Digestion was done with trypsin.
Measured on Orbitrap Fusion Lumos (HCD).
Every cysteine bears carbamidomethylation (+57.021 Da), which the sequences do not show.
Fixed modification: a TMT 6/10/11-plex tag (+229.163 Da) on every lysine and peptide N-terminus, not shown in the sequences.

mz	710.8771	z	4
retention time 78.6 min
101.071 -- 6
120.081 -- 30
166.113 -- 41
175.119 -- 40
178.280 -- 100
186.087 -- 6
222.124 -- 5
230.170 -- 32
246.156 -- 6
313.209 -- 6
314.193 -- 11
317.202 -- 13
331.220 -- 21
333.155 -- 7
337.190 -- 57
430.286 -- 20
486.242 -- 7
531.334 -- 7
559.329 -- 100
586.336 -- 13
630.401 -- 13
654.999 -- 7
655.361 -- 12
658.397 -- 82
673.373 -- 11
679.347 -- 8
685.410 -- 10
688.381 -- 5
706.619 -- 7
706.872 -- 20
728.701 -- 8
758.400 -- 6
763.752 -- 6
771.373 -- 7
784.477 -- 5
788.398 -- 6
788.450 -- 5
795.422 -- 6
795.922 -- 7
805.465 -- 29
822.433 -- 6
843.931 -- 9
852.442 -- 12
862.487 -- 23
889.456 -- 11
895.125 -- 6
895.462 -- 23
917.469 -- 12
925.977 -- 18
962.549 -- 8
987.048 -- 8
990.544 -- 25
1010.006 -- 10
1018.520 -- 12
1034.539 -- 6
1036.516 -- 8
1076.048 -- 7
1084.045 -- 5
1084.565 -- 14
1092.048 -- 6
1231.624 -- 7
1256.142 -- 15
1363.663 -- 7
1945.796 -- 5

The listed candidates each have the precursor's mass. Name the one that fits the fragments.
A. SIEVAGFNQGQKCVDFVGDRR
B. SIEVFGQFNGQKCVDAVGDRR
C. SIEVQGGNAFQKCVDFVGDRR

Answer: B (SIEVFGQFNGQKCVDAVGDRR). Count of matched b and y ions: 9 for A, 21 for B and 9 for C.

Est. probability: 0.99
Peak annotations:
- 175.119: y1
- 331.220: y2
- 166.113: y2 2+
- 673.373: y6
- 337.190: y6 2+
- 788.398: y7
- 795.422: y12 2+
- 852.442: y13 2+
- 925.977: y14 2+
- 1018.520: y16 2+
- 679.347: y16 3+
- 1092.048: y17 2+
- 317.202: b1
- 430.286: b2
- 559.329: b3
- 658.397: b4
- 805.465: b5
- 862.487: b6
- 990.544: b7
- 1084.565: b15 2+
- 889.456: b20 3+
- 313.209: y2-H2O
- 314.193: y2-NH3
- 486.242: y4-NH3
- 655.361: y6-H2O
- 771.373: y7-NH3
- 758.400: y11-NH3 2+
- 843.931: y13-NH3 2+
- 917.469: y14-NH3 2+
- 1010.006: y16-NH3 2+
- 1076.048: b15-NH3 2+
- 531.334: a3
- 630.401: a4
- 962.549: a7
- 706.619: p-NH3 4+
- 186.087: GQ internal
- 333.155: FGQ internal
- 101.071: immonium Q
- 120.081: immonium F
- 230.170: whole tag
- 706.872: p-NH3 4+ isotope
- 795.922: y12 2+ isotope